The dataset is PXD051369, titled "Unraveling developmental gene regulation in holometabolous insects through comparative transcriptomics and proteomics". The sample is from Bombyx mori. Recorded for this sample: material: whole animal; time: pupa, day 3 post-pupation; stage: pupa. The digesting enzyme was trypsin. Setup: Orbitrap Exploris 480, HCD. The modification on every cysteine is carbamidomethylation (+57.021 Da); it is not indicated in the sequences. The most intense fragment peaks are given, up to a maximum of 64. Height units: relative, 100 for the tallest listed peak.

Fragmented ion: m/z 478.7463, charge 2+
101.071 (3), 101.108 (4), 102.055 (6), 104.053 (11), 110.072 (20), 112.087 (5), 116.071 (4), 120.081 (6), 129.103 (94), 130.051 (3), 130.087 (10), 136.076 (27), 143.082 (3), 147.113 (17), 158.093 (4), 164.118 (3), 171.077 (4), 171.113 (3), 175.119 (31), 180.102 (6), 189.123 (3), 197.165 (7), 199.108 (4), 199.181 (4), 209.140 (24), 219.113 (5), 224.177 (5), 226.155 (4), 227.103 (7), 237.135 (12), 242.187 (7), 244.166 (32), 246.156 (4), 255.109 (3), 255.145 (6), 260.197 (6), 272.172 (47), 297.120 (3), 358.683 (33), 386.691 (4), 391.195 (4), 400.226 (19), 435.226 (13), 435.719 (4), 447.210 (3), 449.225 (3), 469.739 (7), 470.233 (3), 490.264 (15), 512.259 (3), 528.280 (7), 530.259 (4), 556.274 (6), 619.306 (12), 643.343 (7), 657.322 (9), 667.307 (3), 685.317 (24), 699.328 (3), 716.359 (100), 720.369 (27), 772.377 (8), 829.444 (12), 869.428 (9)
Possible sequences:
- [+42.0106]-DRLEEPR (75%)
- something unlisted (25%)
Measured neutral mass: 955.478 Da
Assignments:
| m/z | ion |
|---|---|
| 175.119 | y1 |
| 272.172 | y2 |
| 530.259 | y4 |
| 643.343 | y5 |
| 400.226 | y6 2+ |
| 556.274 | b4 |
| 685.317 | b5 |
| 158.093 | y1-NH3 |
| 255.145 | y2-NH3 |
| 297.120 | b2-NH3 |
| 667.307 | b5-H2O |
| 130.051 | a1 |
| 528.280 | a4 |
| 657.322 | a5 |
| 469.739 | parent-H2O 2+ |
| 470.233 | parent-NH3 2+ |
| 102.055 | immonium E |
| 112.087 | immonium R-NH3 |